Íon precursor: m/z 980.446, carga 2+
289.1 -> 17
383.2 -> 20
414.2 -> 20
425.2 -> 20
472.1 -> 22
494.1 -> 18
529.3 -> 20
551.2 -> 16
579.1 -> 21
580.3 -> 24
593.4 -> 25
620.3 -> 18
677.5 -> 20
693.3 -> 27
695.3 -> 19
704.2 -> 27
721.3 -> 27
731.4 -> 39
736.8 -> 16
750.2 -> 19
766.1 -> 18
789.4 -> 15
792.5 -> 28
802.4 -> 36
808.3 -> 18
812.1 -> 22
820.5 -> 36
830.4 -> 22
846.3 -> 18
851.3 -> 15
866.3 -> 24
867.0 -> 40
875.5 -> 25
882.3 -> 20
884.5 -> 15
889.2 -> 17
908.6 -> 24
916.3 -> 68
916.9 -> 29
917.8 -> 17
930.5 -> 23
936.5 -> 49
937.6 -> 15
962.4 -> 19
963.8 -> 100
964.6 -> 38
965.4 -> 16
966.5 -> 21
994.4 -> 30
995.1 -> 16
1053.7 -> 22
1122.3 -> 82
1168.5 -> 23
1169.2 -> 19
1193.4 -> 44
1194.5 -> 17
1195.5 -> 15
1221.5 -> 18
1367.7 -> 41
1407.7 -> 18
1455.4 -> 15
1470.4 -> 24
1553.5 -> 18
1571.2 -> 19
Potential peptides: {"TSTVTGGYAQSDAQGQM[+15.9949]NK": "fairly high"}
Modifications: oxidation on M17; Elemental formula: C78H126N24O33S; Share of listed intensity explained: 28%; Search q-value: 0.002; Source protein: Outer membrane protein X (ompX, P0A919); Position in protein: 25-43; Species: Escherichia coli; Neutral mass: 1958.877 Da; Specificity: one end was not made by the enzyme; Order not shown by the fragments: T1-T5, G6-Y8, S11-D12, G15-K19
Matched peaks: 472.1 (b5-H2O), 529.3 (b6-H2O), 593.4 (y5), 704.2 (y6-NH3), 721.3 (y6), 792.5 (y7), 966.5 (b10), 994.4 (y9), 1122.3 (y10), 1168.5 (b12), 1193.4 (y11), 1194.5 (y11 isotope), 1221.5 (b13-H2O), 1367.7 (b14), 1407.7 (b15-NH3), 1470.4 (y14)

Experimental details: Sample from Escherichia coli. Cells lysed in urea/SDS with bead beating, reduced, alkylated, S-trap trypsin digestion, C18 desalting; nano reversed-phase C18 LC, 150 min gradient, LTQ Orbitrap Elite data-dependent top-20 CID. Sample conditions: material: cells. Digested with trypsin. The instrument in this experiment was LTQ Orbitrap Elite; ions were fragmented by CID. MS2 resolution: low (0.5 m/z tolerance).